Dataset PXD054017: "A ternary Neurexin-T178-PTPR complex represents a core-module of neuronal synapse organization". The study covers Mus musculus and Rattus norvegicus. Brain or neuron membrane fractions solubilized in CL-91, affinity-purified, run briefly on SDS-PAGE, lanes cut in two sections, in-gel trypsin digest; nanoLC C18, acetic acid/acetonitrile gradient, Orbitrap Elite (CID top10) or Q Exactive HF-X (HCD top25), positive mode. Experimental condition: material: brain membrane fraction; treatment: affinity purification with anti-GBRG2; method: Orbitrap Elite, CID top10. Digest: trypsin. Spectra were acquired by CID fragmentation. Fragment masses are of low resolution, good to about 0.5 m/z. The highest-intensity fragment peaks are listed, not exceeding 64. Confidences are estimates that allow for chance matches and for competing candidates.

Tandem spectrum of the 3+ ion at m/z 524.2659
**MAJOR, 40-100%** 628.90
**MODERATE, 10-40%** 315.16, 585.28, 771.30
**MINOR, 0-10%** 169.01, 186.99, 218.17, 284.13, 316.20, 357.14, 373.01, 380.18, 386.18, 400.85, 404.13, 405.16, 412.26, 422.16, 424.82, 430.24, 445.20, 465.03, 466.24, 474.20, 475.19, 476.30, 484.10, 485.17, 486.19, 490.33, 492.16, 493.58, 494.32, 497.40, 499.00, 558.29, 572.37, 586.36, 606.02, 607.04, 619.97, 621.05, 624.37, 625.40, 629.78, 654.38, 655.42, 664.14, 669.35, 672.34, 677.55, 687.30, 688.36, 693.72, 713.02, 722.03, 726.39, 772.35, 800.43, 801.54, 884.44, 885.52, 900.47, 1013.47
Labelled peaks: 315.16 y3 | 486.19 b4 | 558.29 y5 | 585.28 b5 | 586.36 b5+i | 619.97 b10-H2O²⁺ | 628.90 b10²⁺ | 687.30 y6 | 688.36 y6+i | 713.02 b12²⁺ | 771.30 b6 | 772.35 b6+i | 800.43 y7 | 801.54 y7+i | 884.44 b7 | 885.52 b7+i | 1013.47 b8
Suggested sequence: (fo)-RGDEVWIEKDPAK
Confidence in the match: highly likely, 85%
Formula: C69H107N19O23
Precursor error: -1.8 ppm
Share of listed intensity explained: 71%
Bonds covered: 7 of 12
Order not shown by the fragments: R1-E4, K9-D10, P11-A12